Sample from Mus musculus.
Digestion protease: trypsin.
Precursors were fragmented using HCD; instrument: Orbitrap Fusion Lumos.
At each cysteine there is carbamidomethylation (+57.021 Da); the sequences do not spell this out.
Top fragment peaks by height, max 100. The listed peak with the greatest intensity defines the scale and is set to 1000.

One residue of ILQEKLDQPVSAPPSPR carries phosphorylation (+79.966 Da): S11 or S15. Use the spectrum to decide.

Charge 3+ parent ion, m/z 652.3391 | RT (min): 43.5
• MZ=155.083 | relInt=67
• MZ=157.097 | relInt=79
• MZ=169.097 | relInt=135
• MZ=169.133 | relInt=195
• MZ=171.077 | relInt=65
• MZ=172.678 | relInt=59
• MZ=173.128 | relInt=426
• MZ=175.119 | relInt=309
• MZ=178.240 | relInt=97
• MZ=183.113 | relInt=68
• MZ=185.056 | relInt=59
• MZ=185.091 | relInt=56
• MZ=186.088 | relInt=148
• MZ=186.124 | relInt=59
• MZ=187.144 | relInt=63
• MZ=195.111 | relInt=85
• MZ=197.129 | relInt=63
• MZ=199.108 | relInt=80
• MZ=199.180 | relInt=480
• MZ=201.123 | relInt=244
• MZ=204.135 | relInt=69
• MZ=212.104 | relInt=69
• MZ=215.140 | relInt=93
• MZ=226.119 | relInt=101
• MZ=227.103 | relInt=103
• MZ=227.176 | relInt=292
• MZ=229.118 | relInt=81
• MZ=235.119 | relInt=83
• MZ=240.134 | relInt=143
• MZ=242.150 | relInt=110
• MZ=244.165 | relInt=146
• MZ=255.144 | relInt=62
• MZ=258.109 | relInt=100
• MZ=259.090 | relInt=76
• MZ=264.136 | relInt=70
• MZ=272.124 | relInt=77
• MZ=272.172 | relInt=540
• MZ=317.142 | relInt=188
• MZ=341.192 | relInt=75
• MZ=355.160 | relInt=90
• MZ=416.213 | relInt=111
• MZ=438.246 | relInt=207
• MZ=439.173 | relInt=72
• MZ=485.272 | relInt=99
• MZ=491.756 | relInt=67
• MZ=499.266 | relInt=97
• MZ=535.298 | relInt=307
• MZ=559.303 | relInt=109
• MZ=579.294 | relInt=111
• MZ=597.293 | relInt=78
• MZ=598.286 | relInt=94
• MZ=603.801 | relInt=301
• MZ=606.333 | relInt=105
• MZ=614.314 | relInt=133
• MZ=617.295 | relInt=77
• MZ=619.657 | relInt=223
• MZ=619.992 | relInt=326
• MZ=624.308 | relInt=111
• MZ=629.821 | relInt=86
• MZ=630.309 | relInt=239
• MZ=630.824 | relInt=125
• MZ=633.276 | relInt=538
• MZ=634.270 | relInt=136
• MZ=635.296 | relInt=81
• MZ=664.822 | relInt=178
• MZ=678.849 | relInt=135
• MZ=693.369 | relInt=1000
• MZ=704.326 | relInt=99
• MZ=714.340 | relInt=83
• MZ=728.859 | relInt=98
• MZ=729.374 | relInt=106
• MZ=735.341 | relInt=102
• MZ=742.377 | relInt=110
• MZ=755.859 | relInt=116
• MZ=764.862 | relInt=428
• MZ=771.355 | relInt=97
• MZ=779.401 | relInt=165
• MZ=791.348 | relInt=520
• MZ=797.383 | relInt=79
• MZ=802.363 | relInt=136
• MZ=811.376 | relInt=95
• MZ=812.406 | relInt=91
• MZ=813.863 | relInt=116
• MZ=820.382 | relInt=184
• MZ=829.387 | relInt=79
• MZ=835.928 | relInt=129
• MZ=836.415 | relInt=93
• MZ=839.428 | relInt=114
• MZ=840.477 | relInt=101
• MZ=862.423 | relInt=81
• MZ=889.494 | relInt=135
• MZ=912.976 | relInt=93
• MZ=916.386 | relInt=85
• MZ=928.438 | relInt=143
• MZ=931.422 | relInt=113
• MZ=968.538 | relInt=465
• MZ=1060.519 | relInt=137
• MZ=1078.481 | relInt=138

The modification is placed on S15, which gives ILQEKLDQPVSAPPS[+79.9663]PR. Supporting ion data: y5(2+) at 317.142, y3 at 439.173 and y5 at 633.276. Fit: S15, not S11.

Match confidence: very high
Peak assignments: {"y1": 175.119, "a2": 199.180, "b2": 227.176, "y2-17": 255.144, "y2": 272.172, "y5(2+)": 317.142, "y3-98": 341.192, "y4-98": 438.246, "y3": 439.173, "KLDQ internal": 485.272, "y5-98": 535.298, "y6-98": 606.333, "y5": 633.276, "y7-98": 693.369, "y7": 791.348, "b7": 840.477, "y9-98": 889.494, "b8": 968.538}